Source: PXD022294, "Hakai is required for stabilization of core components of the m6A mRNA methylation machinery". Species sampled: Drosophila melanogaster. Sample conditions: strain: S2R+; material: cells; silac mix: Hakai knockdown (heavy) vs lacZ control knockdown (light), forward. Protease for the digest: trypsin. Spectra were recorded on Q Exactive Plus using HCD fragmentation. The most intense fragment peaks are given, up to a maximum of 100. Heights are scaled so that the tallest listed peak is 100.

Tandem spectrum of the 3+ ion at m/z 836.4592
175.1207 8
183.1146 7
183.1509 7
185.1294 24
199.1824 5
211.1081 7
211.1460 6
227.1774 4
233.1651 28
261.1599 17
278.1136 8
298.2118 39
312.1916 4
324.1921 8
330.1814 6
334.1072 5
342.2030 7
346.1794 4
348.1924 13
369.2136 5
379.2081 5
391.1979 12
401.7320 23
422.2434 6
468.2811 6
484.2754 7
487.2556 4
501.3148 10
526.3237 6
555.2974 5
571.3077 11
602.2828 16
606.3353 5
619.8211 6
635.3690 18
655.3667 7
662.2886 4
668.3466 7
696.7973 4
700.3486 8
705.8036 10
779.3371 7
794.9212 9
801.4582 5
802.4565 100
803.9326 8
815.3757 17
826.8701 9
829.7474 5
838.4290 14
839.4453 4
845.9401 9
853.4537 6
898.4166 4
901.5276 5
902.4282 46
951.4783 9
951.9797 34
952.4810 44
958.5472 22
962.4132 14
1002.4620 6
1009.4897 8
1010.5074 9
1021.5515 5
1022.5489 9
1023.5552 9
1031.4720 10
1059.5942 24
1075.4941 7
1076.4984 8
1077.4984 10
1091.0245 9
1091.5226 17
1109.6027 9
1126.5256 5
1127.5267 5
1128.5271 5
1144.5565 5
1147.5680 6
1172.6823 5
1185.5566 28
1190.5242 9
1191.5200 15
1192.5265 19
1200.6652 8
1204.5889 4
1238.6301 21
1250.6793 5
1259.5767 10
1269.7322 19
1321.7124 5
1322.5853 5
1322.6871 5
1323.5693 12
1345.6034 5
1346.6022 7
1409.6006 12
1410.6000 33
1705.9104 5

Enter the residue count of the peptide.
Its length is 22 residues.

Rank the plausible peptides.
EK(+8.01)HEFFLAVEPITGVPVQVHGR(+10.01)
ID confidence: 99%

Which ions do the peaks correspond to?
| m/z | ion |
|---|---|
| 802.4565 | y7 |
| 1059.5942 | y10 |
| 185.1294 | y1 |
| 401.7320 | y7 2+ |
| 958.5472 | y9 |
| 1238.6301 | b10 |
| 1269.7322 | y12 |
| 635.3690 | y12 2+ |
| 794.9212 | b14-H2O 2+ |
| 668.3466 | b11 2+ |
| 619.8211 | b10 2+ |
| 853.4537 | b15 2+ |
| 468.2811 | int(PITGV) |
| 901.5276 | y8 |
| 1172.6823 | y11 |
| 606.3353 | y5 |
| 369.2136 | int(PITG) |
| 379.2081 | y3 |
| 555.2974 | b9 2+ |
| 1705.9104 | b15 |
| 312.1916 | int(PIT) |